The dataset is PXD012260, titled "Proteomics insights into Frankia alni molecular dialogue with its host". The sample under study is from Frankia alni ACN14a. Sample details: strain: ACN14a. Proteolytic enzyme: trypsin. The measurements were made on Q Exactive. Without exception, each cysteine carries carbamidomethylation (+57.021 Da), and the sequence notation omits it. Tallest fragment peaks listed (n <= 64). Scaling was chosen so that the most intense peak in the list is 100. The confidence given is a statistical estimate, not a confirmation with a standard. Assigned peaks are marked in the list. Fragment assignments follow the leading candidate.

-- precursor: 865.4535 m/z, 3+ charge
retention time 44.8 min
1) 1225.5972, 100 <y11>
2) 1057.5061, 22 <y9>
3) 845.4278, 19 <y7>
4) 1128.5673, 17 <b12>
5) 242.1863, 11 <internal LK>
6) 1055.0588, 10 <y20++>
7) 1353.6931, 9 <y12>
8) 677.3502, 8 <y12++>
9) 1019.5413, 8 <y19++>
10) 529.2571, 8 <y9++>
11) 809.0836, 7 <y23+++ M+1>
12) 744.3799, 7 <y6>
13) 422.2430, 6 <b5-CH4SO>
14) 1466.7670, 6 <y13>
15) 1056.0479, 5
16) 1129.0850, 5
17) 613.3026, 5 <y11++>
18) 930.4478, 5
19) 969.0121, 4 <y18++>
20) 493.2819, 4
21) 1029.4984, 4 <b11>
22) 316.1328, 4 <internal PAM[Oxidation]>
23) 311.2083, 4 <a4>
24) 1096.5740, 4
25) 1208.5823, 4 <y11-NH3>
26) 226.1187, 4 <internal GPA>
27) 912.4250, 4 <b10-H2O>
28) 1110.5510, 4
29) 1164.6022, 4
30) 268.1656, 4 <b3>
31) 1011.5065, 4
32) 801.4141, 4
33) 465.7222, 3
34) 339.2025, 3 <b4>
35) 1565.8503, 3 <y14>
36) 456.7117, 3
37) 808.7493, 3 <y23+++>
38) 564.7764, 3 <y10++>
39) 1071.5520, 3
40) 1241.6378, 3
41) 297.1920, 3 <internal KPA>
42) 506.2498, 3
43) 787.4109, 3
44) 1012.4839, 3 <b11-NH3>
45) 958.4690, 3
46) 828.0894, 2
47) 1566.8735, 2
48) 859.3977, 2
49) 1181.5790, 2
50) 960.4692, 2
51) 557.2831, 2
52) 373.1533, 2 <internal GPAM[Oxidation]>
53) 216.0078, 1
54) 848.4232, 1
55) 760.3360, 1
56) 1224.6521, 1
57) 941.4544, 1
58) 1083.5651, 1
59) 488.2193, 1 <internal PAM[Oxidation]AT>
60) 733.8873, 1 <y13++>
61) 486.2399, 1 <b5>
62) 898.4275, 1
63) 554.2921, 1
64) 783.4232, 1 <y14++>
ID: LGPAM[Oxidation]ATGNTVVLKPAPDTPWNATR
Chance of being right: 99%
Chemical formula: C114H184N32O35S; Calculated mass: 2593.3323 Da; Mass error: +2.5 ppm; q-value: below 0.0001; From protein: Aldehyde dehydrogenase (FRAAL3552, Q0RJW5); Measured neutral mass: 2593.339 Da; Stretches of unproven order: L1-G2, G8-V11, P17-D18, P20-R25